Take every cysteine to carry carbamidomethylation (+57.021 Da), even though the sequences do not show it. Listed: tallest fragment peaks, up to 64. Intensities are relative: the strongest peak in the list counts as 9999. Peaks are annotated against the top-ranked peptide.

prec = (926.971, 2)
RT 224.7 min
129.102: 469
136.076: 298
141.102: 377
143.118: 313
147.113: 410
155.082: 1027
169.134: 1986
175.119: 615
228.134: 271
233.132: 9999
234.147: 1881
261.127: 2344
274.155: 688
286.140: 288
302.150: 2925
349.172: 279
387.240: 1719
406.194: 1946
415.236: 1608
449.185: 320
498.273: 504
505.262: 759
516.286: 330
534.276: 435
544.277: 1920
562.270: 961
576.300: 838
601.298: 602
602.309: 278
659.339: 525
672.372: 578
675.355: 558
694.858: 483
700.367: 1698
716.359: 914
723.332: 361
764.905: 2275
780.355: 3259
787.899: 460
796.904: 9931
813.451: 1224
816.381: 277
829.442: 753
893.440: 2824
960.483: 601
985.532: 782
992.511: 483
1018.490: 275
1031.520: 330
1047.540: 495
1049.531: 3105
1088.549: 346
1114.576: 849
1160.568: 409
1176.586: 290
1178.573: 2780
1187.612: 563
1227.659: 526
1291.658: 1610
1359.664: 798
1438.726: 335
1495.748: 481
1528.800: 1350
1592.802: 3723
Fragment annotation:
147.11  y1 +K
234.15  y2 +S
349.17  y3 +D
406.19  y4 +G
505.26  y5 +V
576.30  y6 +A
723.33  y7 +M(ox)
780.36  y8 +G
893.44  y9 +I
992.51  y10 +V
1049.53  y11 +G
1178.57  y12 +E
1291.66  y13 +I
1438.73  y14 +F
1495.75  y15 +G
1592.80  y16 +P
796.90  y16++
261.13  b2 +M(ox)I
562.27  b5 +PGF
675.36  b6 +I
960.48  b9 +EGV
129.10  y1-H2O
659.34  y7-CH4SO
716.36  y8-CH4SO
829.44  y9-CH4SO
985.53  y11-CH4SO
1031.52  y11-H2O
1114.58  y12-CH4SO
1160.57  y12-H2O
1227.66  y13-CH4SO
1528.80  y16-CH4SO
764.91  y16-CH4SO++
787.90  y16-H2O++
498.27  b5-CH4SO
233.13  a2
534.28  a5
155.08  internal-PG
228.13  internal-AVG
286.14  internal-EGV
302.15  internal-PGF
415.24  internal-IPGF
544.28  internal-PGFIE
601.30  internal-PGFIEG
Best hit: M(ox)IPGFIEGVIGM(ox)AVGDSK
Est. probability: 90%
Modified residues: oxidation on M1 and oxidation on M12 | Matched intensity: 83% | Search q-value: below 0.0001

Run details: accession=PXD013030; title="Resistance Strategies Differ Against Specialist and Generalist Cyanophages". Sample conditions: organism: Synechococcus; treatment: cyanophage infection. Digest: trypsin. Recorded with HCD fragmentation (instrument: Q Exactive).